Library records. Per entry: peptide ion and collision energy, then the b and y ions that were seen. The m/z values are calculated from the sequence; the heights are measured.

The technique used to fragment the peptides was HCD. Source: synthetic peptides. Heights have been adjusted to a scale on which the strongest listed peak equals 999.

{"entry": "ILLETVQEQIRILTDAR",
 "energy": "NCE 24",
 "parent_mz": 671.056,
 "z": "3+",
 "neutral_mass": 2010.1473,
 "peaks": [[227.175, 310, "b2"], [246.156, 80, "y2"], [340.259, 60, "b3"], [422.754, 20, "y7++"], [462.231, 20, "y4"], [469.302, 40, "b4"], [543.325, 20, "y9++"], [570.350, 10, "b5"], [607.846, 60, "y10++"], [662.385, 40, "b11++"], [669.418, 10, "b6"], [671.875, 170, "y11++"], [718.927, 10, "b12++"], [721.410, 140, "y12++"], [771.934, 390, "y13++"], [836.455, 500, "y14++"], [892.997, 999, "y15++"], [949.539, 170, "y16++"]]}

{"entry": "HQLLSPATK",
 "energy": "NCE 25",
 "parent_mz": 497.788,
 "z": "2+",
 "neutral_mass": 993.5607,
 "peaks": [[147.113, 220, "y1"], [248.160, 270, "y2"], [266.125, 999, "b2"], [308.687, 10, "y6++"], [319.198, 30, "y3"], [338.692, 30, "b6++"], [374.211, 30, "b7++"], [379.209, 190, "b3"], [416.250, 330, "y4"], [424.735, 30, "b8++"], [429.258, 130, "y8++"], [492.293, 150, "b4"], [503.282, 240, "y5"], [579.325, 150, "b5"], [616.366, 250, "y6"], [729.451, 879, "y7"], [747.415, 180, "b7"], [848.462, 100, "b8"], [857.509, 470, "y8"]]}

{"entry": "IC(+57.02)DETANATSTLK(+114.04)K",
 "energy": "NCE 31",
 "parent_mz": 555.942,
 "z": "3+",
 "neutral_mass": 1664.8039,
 "peaks": [[147.113, 130, "y1"], [274.122, 350, "b2"], [345.711, 40, "y5++"], [389.149, 100, "b3"], [389.251, 420, "y2"], [502.335, 280, "y3"], [518.192, 90, "b4"], [603.382, 490, "y4"], [619.239, 180, "b5"], [690.276, 270, "b6"], [690.414, 999, "y5"], [776.867, 110, "y13++"], [791.462, 739, "y6"], [804.319, 340, "b7"], [862.499, 270, "y7"], [875.356, 140, "b8"], [976.542, 100, "y8"], [1047.579, 70, "y9"]]}

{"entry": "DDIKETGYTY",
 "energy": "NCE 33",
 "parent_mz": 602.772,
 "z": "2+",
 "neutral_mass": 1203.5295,
 "peaks": [[182.081, 999, "y1"], [231.061, 120, "b2"], [283.129, 539, "y2"], [344.145, 50, "b3"], [472.240, 30, "b4"], [512.235, 120, "b9++"], [601.283, 80, "b5"], [702.330, 60, "b6"], [759.352, 200, "b7"], [861.399, 120, "y7"], [922.415, 110, "b8"], [1023.463, 40, "b9"]]}

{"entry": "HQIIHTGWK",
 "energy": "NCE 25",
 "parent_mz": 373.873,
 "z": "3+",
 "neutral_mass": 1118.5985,
 "peaks": [[147.113, 363, "y1"], [266.125, 522, "b2"], [314.664, 363, "y5++"], [315.180, 545, "b5++"], [333.192, 136, "y2"], [365.703, 227, "b6++"], [371.206, 114, "y6++"], [379.209, 772, "b3"], [390.214, 295, "y3"], [394.214, 318, "b7++"], [427.748, 68, "y7++"], [487.254, 386, "b8++"], [491.261, 999, "y4"], [491.777, 68, "y8++"], [492.293, 885, "b4"], [628.320, 409, "y5"], [741.404, 136, "y6"], [787.421, 68, "b7"]]}

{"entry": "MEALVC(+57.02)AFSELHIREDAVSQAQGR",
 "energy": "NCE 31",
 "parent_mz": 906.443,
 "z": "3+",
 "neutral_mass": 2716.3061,
 "peaks": [[175.119, 143, "y1"], [261.090, 428, "b2"], [332.127, 809, "b3"], [445.212, 190, "b4"], [544.280, 36, "b5"], [608.805, 71, "y11++"], [646.327, 48, "y6"], [665.347, 48, "y12++"], [704.311, 12, "b6"], [733.877, 71, "y13++"], [745.395, 24, "y7"], [790.419, 143, "y14++"], [816.432, 190, "y8"], [854.940, 71, "y15++"], [898.456, 214, "y16++"], [931.459, 36, "y9"], [971.990, 274, "y17++"], [1007.509, 345, "y18++"], [1060.502, 24, "y10"], [1080.017, 71, "b19++"], [1087.524, 999, "y19++"], [1137.058, 500, "y20++"], [1193.600, 143, "y21++"], [1229.119, 166, "y22++"], [1251.575, 24, "b11"], [1293.640, 24, "y23++"]]}